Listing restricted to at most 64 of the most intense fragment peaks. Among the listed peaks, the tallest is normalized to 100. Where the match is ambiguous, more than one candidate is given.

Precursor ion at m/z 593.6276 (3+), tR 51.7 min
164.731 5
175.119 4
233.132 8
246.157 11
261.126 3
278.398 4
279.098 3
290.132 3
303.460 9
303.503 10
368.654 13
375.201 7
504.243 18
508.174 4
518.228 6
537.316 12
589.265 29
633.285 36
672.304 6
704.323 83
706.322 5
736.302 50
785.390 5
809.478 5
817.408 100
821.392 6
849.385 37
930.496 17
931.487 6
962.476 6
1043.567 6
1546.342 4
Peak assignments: 175.119 -> y1 | 233.132 -> a2 | 246.157 -> y2 | 261.126 -> b2 | 375.201 -> y3 | 504.243 -> y4 | 518.228 -> b4 | 589.265 -> b5 | 633.285 -> y5 | 672.304 -> b6-CH4SO | 704.323 -> y6 | 736.302 -> b6 | 785.390 -> b7-CH4SO | 817.408 -> y7 | 821.392 -> a7 | 849.385 -> b7 | 930.496 -> y8 | 962.476 -> b8 | 1043.567 -> y9
ID: M[Oxidation]LEQAM[Oxidation]ILLAEEEAR, secure, 99%
Mods: oxidation on M1 and oxidation on M6
Monoisotopic mass: 1777.8590 Da
Mass error: +1.1 ppm
Explained intensity: 84%
Organism: Drosophila melanogaster
Order taken from the database: M1-L2, E3-Q4

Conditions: Species sampled: Drosophila melanogaster. Sample details: material: cultured cells; medium: Schneider's Drosophila medium; time: 48 h. Proteolytic enzyme: trypsin. The measurements used Q Exactive HF as the mass spectrometer and HCD for fragmentation.